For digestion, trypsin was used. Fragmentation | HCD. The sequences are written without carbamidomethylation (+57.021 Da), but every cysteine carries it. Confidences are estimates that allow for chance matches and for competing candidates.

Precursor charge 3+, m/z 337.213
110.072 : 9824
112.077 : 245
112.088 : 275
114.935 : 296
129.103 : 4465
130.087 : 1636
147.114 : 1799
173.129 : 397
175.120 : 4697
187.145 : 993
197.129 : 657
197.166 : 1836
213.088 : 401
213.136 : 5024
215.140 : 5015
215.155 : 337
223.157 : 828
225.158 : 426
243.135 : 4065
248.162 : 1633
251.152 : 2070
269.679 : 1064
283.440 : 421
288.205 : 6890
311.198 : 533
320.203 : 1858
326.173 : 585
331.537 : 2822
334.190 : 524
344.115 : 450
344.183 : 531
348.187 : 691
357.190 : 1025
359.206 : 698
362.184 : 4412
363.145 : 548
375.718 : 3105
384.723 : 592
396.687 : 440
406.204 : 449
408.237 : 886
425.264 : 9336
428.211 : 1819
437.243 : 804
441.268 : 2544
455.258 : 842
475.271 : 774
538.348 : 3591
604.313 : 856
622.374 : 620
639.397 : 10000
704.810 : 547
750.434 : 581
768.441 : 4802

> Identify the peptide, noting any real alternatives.
KLQ(deam)TLHLR
ID confidence: 99%
Could also be: none

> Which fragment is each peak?
| m/z | ion |
|---|---|
| 110.072 | imm(H) |
| 112.088 | imm(R-NH3) |
| 175.120 | y1 |
| 187.145 | internal TL-CO |
| 197.129 | internal TL-H2O |
| 213.136 | y3^2+ |
| 215.140 | internal TL |
| 223.157 | internal LH-CO |
| 225.158 | b2-NH3 |
| 243.135 | internal LQ(deam) |
| 251.152 | internal LH |
| 269.679 | y4^2+ |
| 288.205 | y2 |
| 311.198 | y5-H2O^2+ |
| 320.203 | y5^2+ |
| 326.173 | internal LQ(deam)T-H2O |
| 331.537 | parent-NH3^3+ |
| 344.183 | internal LQ(deam)T |
| 375.718 | y6-H2O^2+ |
| 384.723 | y6^2+ |
| 408.237 | y3-NH3 |
| 425.264 | y3 |
| 441.268 | y7^2+ |
| 455.258 | b4-NH3 |
| 538.348 | y4 |
| 622.374 | y5-NH3 |
| 639.397 | y5 |
| 750.434 | y6-H2O |
| 768.441 | y6 |